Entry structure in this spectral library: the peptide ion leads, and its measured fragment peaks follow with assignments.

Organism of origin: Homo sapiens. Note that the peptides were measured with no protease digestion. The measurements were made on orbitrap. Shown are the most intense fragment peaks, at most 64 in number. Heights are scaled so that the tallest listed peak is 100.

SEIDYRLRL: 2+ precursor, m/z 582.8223
110.071 (4)
111.044 (4)
112.087 (2) (imm. R-NH3)
120.081 (6)
129.055 (2)
129.102 (5)
131.070 (2)
132.102 (5) (y1)
133.086 (15)
136.076 (10) (imm. Y)
147.065 (2)
154.050 (2)
155.070 (3)
171.076 (4)
175.119 (3)
177.112 (4)
184.073 (2)
187.144 (2)
189.087 (18) (a2)
201.123 (3)
203.081 (2)
215.139 (4)
217.082 (18) (b2)
227.030 (2)
229.119 (3)
233.150 (4)
233.165 (2)
239.149 (2)
251.102 (4)
288.203 (4) (y2)
331.206 (2)
401.287 (2) (y3)
511.276 (2)
540.360 (3) (y4-NH3)
547.335 (2)
572.331 (2)
574.320 (2)
590.341 (3)
607.367 (43)
678.429 (2)
703.423 (13) (y5-NH3)
705.367 (9)
720.303 (2)
720.451 (51) (y5)
741.444 (2)
764.355 (2) (b6)
769.441 (2)
774.343 (2)
775.448 (3)
790.376 (2)
791.379 (3)
800.440 (2)
818.375 (3)
818.451 (33) (y6-NH3)
835.483 (15) (y6)
903.456 (2)
931.538 (11) (y7-NH3)
948.561 (10) (y7)
1033.542 (3) (b8)
1048.693 (2)
1051.552 (100)
1164.635 (55) (precursor)
1179.301 (2)
1179.404 (2)
ID confidence: confident

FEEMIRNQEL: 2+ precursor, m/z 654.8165
110.071 (18)
120.081 (58) (imm. F)
129.102 (32)
132.102 (9) (y1)
136.076 (12)
143.118 (4)
159.077 (3)
169.097 (3)
173.129 (7)
183.149 (10)
184.073 (12)
197.128 (4)
199.181 (3)
201.123 (5)
211.144 (3)
226.119 (6)
229.165 (4)
235.108 (3)
242.187 (9)
243.134 (7) (y2-H2O)
244.141 (13)
247.111 (4)
249.124 (24) (a2)
265.164 (3)
277.119 (13) (b2)
280.166 (5)
298.176 (4)
298.188 (3)
311.146 (3)
311.208 (3)
315.215 (3)
326.182 (31)
343.209 (5)
369.176 (5)
399.344 (6)
406.161 (6) (b3)
428.298 (5)
439.266 (4)
453.220 (28)
455.309 (3)
456.292 (7)
473.320 (18)
584.388 (100)
625.450 (5)
626.350 (3)
626.417 (7)
638.435 (21)
642.319 (3) (y5-NH3)
659.349 (9) (y5)
744.380 (3)
772.376 (4)
772.432 (9) (y6)
835.357 (3)
873.425 (4)
901.421 (7)
903.472 (13) (y7)
919.430 (5)
1014.504 (3) (y8-H2O)
1015.490 (3) (y8-NH3)
1020.491 (3)
1032.515 (27) (y8)
1143.548 (3) (y9-H2O)
1149.533 (3)
1161.555 (8) (y9)
ID confidence: confident